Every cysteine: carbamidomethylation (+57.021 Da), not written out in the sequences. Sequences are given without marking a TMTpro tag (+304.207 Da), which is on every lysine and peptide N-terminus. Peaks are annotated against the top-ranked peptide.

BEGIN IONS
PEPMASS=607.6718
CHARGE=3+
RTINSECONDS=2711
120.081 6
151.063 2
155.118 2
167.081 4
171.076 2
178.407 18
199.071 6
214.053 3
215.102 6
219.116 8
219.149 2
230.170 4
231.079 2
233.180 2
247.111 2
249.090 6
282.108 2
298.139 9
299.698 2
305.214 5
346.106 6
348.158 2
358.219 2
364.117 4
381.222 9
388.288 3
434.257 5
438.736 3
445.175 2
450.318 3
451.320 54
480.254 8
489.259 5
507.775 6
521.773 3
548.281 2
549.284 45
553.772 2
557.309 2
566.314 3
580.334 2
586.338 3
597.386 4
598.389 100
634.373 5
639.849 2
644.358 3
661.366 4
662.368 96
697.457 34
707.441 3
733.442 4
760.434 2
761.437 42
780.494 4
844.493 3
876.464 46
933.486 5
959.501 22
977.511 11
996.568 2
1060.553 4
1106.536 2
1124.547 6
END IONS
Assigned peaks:
451.320: y1+
598.389: y2+
299.698: y2++
697.457: y3+
844.493: y4+
434.257: b1+
549.284: b2+
662.368: b3+
761.437: b4+
876.464: b5+
977.511: b6+
1124.547: b7+
780.494: y4-CH4SO+
996.568: y6-CH4SO+
644.358: b3-H2O+
959.501: b6-H2O+
1060.553: b7-CH4SO+
1106.536: b7-H2O+
634.373: a3+
733.442: a4+
586.338: precursor-CH4SO+++
215.102: int VD
219.116: int M[Oxidation]V-CO
231.079: int TM[Oxidation]-H2O
247.111: int M[Oxidation]V
249.090: int TM[Oxidation]
346.106: int DTM[Oxidation]-H2O
348.158: int TM[Oxidation]V
364.117: int DTM[Oxidation]
120.081: immonium F
305.214: whole tag
Proposed sequence: EDIVDTM[Oxidation]VFK
Estimated confidence: 99%
Mods: oxidation on M7
Theoretical neutral mass: 1819.9887 Da
Bond coverage: 9 of 9
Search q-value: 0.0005
Measured neutral mass: 1819.994 Da
Residues the ladder does not order: none

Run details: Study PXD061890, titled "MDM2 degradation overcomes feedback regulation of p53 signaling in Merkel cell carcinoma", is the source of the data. Derived from Homo sapiens. The proteins underwent trypsin digestion. The peptide ions were fragmented by HCD; the mass spectrometer was Orbitrap Fusion Lumos.